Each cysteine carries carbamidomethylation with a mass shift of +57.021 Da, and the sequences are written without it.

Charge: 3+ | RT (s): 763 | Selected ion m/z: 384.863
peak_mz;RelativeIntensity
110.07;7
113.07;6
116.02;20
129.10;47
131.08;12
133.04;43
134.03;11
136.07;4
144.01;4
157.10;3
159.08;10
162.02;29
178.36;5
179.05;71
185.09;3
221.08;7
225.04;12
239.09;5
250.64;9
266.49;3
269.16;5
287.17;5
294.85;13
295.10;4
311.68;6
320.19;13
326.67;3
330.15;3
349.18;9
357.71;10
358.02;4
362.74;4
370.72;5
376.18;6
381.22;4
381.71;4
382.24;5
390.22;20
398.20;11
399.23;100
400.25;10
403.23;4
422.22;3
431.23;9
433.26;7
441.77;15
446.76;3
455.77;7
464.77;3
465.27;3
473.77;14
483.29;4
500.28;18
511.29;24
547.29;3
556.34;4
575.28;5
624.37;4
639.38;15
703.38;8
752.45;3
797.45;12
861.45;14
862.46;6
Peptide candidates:
1. GTKIKDAM(ox)IC [99%]
PTMs: oxidation on M8
Formula: C47H85N13O16S2
Calculated monoisotopic mass: 1151.5679 Da
Matched intensity: 28%
Cleavages seen: 6 of 9
Source protein: Chymotrypsinogen A (P00766)
Position in protein: 173-182
Organism: Bos taurus
Cleavage: one end was not made by the enzyme
Matched peaks: y1 (179.05), imm C(cam) (133.04), b8 (861.45), a2 (131.08), b8-CH4SO (797.45), b7^2+ (357.71), b4 (400.25), b2 (159.08), b8^2+ (431.23), b4-H2O (382.24), b3-H2O (269.16), b3 (287.17), b8-H2O^2+ (422.22)

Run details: The specimen is from Homo sapiens. Sample conditions: material: sperm; extract: acid-extracted protamines, gel bands of protamine 1 and 2. Proteolysis: chymotrypsin. Spectrometer: Orbitrap Fusion Lumos.